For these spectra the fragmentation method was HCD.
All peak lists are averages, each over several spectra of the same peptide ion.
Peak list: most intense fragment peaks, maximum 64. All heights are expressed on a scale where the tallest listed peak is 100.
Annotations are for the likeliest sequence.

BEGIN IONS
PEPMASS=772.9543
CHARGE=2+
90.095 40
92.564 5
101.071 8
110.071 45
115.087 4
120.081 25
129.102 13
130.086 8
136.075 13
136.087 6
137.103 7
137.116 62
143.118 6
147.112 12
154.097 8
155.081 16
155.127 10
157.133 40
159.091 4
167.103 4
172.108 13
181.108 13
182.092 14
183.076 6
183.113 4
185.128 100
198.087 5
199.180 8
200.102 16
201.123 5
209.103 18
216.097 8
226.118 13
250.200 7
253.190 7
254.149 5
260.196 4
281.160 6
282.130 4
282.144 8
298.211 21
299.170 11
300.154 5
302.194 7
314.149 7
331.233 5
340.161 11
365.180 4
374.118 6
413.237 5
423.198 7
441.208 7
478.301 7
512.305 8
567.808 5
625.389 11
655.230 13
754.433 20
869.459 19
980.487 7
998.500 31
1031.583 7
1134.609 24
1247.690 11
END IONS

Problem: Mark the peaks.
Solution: 300.154 -> y2+ +DR(+10), 413.237 -> y3+ +I, 512.305 -> y4+ +V, 625.389 -> y5+ +I, 754.433 -> y6+ +E, 869.459 -> y7+ +D, 998.500 -> y8+ +E, 1134.609 -> y9+ +K(+8), 567.808 -> y9++, 1247.690 -> y10+ +L, 185.128 -> b2+ +AL, 298.211 -> b3+ +L, 282.144 -> y2-H2O+, 980.487 -> y8-H2O+, 157.133 -> a2+, 374.118 -> int EDE

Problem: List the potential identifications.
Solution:
#1 ALLLK(+8)EDEIVIDR(+10), probability 99%